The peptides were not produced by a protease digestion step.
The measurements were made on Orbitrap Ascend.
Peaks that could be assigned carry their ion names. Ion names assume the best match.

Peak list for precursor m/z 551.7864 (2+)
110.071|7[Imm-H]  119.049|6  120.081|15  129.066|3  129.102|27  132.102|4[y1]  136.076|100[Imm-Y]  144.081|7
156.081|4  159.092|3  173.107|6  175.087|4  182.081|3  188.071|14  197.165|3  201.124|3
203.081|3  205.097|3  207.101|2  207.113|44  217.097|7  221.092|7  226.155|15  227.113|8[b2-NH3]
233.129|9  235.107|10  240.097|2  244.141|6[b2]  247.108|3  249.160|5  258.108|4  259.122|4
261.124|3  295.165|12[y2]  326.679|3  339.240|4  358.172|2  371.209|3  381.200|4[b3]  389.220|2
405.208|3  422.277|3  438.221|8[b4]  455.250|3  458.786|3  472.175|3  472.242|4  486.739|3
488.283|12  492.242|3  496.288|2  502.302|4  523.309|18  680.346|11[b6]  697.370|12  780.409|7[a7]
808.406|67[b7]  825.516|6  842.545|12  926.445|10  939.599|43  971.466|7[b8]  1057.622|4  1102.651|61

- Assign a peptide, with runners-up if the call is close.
  SRHGLEQYL
Probability correct: 99%
Other possibilities: -

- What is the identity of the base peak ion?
  The identity of the m/z 136.076 peak is Imm-Y: the immonium ion of tyrosine.

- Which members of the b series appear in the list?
  b2, b3, b4, b6, b7 and b8.